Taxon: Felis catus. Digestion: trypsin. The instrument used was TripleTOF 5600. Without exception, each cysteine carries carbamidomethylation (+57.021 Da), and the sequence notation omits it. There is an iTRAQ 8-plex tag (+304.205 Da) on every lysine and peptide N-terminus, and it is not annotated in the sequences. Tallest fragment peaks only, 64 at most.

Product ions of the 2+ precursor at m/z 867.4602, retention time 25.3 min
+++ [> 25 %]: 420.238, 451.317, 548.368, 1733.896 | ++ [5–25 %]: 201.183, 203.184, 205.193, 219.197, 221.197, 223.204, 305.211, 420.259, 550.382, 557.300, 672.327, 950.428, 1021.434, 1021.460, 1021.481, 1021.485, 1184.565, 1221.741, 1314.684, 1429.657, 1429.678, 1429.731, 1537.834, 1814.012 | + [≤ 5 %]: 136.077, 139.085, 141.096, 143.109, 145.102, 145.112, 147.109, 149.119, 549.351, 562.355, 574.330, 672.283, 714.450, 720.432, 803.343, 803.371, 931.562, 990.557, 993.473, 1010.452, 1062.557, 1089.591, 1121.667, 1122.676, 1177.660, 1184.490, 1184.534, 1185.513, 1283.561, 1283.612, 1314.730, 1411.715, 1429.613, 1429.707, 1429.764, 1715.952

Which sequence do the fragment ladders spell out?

In neutral form, the 2+ precursor at m/z 867.4602 has a mass of 1732.906 Da.

With water plus a proton (19.018) as the starting point, the y ladder from the C-terminus reads:
y1 451.317: +432.299 = K(+304.21)
y2 550.382: +99.065 = V
y? 931.562: +381.180 = a gap that this step does not resolve
y? 1314.684: +383.122 = a gap that this step does not resolve
Interval from the last y ion to the full peptide (MH+): 419.23 = D with the terminal +304.21

b series (read from the N-terminus; start 1.007, a proton):
b1 420.238: +419.231 = D with the terminal +304.21
b2 557.300: +137.062 = H
b3 672.327: +115.027 = D
b4 803.371: +131.044 = M
b5 950.428: +147.057 = F
b6 1021.481: +71.053 = A
b7 1184.534: +163.053 = Y
b8 1283.612: +99.078 = V
Taking water and the last b ion from MH+ leaves 432.29 = K(+304.21)

Peptide match DHDMFAYVK; calc. mass 1732.907 Da.

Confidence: confident
Peak assignments:
136.077	imm. Y
305.211	whole tag
420.238	b1
451.317	y1
550.382	y2
557.300	b2
672.327	b3
803.371	b4
931.562	y5
950.428	b5
993.473	a6
1021.481	b6
1184.534	b7
1283.612	b8
1314.684	y8